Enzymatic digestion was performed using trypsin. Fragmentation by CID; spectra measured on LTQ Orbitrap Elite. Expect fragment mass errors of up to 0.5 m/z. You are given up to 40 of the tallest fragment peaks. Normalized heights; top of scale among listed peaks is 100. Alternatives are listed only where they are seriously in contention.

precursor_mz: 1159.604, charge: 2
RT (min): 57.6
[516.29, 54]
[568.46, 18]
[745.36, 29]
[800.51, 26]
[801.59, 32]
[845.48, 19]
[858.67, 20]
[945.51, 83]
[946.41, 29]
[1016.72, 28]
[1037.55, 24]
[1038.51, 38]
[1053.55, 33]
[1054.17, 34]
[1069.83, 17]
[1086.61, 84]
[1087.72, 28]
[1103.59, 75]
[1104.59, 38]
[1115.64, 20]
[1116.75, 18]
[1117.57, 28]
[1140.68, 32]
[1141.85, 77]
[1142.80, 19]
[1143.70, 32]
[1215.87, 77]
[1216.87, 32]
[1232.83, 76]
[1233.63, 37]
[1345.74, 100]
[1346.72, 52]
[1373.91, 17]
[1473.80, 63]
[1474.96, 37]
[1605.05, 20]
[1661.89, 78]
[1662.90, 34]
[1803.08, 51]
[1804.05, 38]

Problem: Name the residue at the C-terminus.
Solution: Lysine, written K.

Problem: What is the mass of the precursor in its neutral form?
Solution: 2317.193 Da, calculated as (m/z − 1.00728) × 2.

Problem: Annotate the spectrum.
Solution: y5 at 516.29; y7 at 745.36; b8 at 845.48; y8 at 858.67; y9 at 945.51; y9 isotope at 946.41; y10 at 1016.72; y20^2+ at 1053.55; b10 at 1086.61; b10 isotope at 1087.72; y11 at 1103.59; y11 isotope at 1104.59; y12 at 1232.83; y13 at 1345.74; y13 isotope at 1346.72; b13 at 1373.91; y14 at 1473.80; y14 isotope at 1474.96; y15 at 1605.05; y16 at 1661.89; y16 isotope at 1662.90

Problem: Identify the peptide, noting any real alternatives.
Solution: VISEEVGMKLESASLNDLGQAK
Confidence: 0.99
Not ruled out: none

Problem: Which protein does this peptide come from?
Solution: Chaperonin GroEL (groEL, A0A1E7YW66), residues 300 to 321.